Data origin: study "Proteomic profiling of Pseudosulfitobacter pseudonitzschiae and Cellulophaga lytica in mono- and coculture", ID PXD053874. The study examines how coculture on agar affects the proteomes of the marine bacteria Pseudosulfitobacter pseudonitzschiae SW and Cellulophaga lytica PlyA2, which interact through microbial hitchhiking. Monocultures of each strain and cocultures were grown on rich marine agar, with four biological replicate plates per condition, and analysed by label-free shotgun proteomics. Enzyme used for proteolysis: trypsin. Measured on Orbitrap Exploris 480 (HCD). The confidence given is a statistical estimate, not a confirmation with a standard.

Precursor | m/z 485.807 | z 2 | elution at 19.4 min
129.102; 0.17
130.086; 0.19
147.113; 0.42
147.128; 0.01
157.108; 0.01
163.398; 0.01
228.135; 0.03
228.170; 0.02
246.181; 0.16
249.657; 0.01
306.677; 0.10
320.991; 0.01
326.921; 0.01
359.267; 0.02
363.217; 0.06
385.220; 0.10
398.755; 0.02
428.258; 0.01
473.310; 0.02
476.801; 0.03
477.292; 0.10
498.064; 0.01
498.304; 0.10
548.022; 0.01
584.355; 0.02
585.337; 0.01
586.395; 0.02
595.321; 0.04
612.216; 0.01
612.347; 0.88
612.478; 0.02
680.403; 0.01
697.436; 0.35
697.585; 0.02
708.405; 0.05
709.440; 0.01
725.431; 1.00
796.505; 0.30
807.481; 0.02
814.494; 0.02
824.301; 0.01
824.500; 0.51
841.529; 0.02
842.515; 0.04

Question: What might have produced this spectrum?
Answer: RVEINLVK
Est. probability: 99%

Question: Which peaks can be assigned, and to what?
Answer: b(6) at 725.431 | b(5) at 612.347 | b(7) at 824.500 | y(1) at 147.113 | a(6) at 697.436 | a(7) at 796.505 | y(1)-NH3 at 130.086 | y(1)-H2O at 129.102 | y(2) at 246.181 | b(4) at 498.304 | b(5)^2 at 306.677 | prec-NH3^2 at 477.292 | b(3) at 385.220 | b(6)^2 at 363.217 | b(6)-NH3 at 708.405 | b(5)-NH3 at 595.321 | int. IN at 228.135 | prec-H2O^2 at 476.801 | y(3) at 359.267 | y(2)-H2O at 228.170 | y(5) at 586.395 | a(5) at 584.355 | y(7)-H2O^2 at 398.755 | b(7)-NH3 at 807.481 | y(4) at 473.310 | b(4)^2 at 249.657

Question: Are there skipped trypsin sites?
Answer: The chain stayed uncut after R1, which makes 1.

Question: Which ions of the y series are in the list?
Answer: y1, y2, y3, y4 and y5.